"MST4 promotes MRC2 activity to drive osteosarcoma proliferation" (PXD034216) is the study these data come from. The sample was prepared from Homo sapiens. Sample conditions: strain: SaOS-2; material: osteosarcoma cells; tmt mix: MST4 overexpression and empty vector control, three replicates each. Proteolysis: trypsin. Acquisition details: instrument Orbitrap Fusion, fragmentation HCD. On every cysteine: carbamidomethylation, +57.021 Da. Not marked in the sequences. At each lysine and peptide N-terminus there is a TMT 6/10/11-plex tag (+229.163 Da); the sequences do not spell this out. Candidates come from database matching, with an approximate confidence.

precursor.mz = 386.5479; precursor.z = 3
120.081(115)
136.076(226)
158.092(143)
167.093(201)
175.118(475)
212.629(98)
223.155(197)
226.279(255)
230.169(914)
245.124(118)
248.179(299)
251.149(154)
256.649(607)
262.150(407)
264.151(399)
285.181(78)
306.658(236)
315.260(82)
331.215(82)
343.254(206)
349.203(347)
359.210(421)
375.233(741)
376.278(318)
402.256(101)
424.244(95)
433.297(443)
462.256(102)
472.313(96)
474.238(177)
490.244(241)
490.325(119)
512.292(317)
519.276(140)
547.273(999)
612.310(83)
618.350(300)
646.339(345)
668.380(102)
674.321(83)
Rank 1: EMGVHISR
Match confidence: 99%
Other candidates: n/a
Monoisotopic mass: 1156.6226 Da; Bonds covered: 7 of 7; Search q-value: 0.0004; Residues the ladder does not order: none
Matched peaks: 158.092 is y1-NH3, 175.118 is y1, 223.155 is internal HI-CO, 230.169 is tag ion, 245.124 is y2-NH3, 251.149 is internal HI, 256.649 is y4^2, 262.150 is y2, 331.215 is a1, 359.210 is b1, 375.233 is y3, 462.256 is a2, 512.292 is y4, 519.276 is a3, 547.273 is b3, 646.339 is b4, 668.380 is y6